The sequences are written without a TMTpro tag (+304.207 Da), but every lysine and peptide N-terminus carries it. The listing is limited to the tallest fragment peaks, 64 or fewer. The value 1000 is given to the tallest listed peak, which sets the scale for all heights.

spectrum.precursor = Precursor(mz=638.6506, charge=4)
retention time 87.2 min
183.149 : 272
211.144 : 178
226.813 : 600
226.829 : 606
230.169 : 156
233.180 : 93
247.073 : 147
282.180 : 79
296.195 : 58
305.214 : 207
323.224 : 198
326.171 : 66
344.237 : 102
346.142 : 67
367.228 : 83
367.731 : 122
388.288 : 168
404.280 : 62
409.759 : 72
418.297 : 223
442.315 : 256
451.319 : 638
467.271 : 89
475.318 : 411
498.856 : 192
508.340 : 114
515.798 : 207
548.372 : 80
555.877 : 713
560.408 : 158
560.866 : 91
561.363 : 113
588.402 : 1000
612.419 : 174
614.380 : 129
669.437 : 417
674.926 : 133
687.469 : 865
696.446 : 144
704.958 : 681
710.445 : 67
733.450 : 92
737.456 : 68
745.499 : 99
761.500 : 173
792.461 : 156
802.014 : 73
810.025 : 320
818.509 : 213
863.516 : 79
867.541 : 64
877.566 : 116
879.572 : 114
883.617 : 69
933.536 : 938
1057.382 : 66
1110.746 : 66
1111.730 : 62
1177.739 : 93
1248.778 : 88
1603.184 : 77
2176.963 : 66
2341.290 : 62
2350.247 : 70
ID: LGIVMDPIANINIKK - 99%
Modified residues: only the fixed ones | Elemental formula: C98[13C]21H206N22[15N]6O29S | Monoisotopic mass: 2550.5753 Da | Error: -0.8 ppm | Explained intensity: 65% | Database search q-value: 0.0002 | Observed mass: 2550.573 Da
Peaks accounted for: 183.15: int(PI-CO), 211.14: int(PI), 247.07: int(MD), 282.18: int(PIA), 305.21: whole tag, 326.17: int(DPI), 346.14: int(VMD), 418.30: b1, 442.32: y2^2, 451.32: y1, 475.32: b2, 498.86: y3^2, 555.88: y4^2, 560.41: a3, 588.40: b3, 612.42: y5^2, 669.44: y6^2, 687.47: b4, 696.45: y7-NH3^2, 704.96: y7^2, 761.50: y8^2, 810.03: y9^2, 818.51: b5, 867.54: y10^2, 883.62: y2, 933.54: b6, 1110.75: y4

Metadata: Proteolysis was carried out with trypsin. Spectra from Orbitrap Fusion Lumos.